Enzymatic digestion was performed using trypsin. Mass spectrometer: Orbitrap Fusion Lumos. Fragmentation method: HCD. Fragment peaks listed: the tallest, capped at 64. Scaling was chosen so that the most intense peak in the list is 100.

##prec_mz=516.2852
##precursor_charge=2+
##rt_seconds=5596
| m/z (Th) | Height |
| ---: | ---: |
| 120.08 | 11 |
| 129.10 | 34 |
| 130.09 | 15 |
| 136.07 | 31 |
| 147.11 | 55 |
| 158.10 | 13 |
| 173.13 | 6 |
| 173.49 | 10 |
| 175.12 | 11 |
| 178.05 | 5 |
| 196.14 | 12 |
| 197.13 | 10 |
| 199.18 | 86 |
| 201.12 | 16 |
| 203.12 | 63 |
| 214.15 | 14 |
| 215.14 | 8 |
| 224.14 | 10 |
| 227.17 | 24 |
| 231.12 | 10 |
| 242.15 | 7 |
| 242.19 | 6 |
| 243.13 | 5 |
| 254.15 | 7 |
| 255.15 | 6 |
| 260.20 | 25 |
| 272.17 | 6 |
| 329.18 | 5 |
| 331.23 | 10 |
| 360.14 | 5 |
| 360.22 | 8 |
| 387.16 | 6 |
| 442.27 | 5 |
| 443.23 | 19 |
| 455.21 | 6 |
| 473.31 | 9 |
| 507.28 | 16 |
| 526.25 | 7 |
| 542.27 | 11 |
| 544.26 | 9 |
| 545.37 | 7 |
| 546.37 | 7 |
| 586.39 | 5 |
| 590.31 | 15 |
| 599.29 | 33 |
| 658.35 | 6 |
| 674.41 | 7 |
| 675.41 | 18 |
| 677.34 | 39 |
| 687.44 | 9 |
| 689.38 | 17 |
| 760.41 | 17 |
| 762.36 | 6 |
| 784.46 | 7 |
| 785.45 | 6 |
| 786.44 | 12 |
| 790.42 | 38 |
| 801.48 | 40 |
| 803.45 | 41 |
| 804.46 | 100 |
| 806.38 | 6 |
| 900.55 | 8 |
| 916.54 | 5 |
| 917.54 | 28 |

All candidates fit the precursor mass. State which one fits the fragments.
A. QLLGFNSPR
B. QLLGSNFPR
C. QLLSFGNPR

C, peptide QLLSFGNPR. Matching b and y ions: 5 for A, 5 for B and 8 for C.

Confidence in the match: secure, 99%
Interpreted peaks: 120.08 [Imm-F] | 175.12 [y1] | 214.15 [a2] | 224.14 [b2-H2O] | 242.15 [b2] | 255.15 [y2-NH3] | 272.17 [y2] | 442.27 [b4] | 443.23 [y4] | 507.28 [parent-H2O^2] | 590.31 [y5] | 677.34 [y6] | 790.42 [y7]
Probably co-isolated: IIEETLALK, 2+, precursor 515.31. Ions: 147.11 [y1] | 227.17 [b2] | 260.20 [y2] | 331.23 [y3] | 545.37 [y5] | 674.41 [y6] | 803.45 [y7] | 916.54 [y8]